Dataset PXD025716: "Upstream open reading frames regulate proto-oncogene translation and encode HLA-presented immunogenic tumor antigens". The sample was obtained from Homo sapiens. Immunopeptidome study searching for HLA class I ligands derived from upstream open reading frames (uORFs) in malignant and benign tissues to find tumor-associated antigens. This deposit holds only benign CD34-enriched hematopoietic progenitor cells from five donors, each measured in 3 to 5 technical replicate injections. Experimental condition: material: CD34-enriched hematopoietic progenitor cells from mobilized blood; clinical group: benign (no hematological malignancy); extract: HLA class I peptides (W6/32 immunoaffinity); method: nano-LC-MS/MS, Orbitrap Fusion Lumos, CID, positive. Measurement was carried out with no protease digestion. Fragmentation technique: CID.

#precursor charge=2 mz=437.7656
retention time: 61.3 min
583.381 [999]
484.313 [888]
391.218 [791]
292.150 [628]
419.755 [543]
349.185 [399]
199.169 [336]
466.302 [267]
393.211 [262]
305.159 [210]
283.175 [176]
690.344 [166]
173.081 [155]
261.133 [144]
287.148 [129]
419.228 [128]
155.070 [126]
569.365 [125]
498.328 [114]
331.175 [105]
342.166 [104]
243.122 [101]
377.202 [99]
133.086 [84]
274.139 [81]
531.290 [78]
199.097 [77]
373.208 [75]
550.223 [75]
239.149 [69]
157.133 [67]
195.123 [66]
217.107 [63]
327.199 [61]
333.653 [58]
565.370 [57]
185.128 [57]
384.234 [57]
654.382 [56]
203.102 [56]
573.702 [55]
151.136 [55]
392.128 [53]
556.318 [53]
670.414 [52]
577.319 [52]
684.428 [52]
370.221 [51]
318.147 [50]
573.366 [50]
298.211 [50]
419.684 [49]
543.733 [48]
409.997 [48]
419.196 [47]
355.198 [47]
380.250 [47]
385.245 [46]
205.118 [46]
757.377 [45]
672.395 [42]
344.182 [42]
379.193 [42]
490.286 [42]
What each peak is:
205.118	y2
377.202	y4
490.286	y5
577.319	y6
298.211	b3
385.245	b4
498.328	b5
569.365	b6
670.414	b7
Suggested sequence: ILASLATSV (good)
PTMs: none | Calculated monoisotopic mass: 873.5171 Da | Bond coverage: 5 of 8 | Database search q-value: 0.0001 | From protein: Gamma-tubulin complex component 2 (TUBGCP2, Q9BSJ2) | Precursor neutral mass: 873.517 Da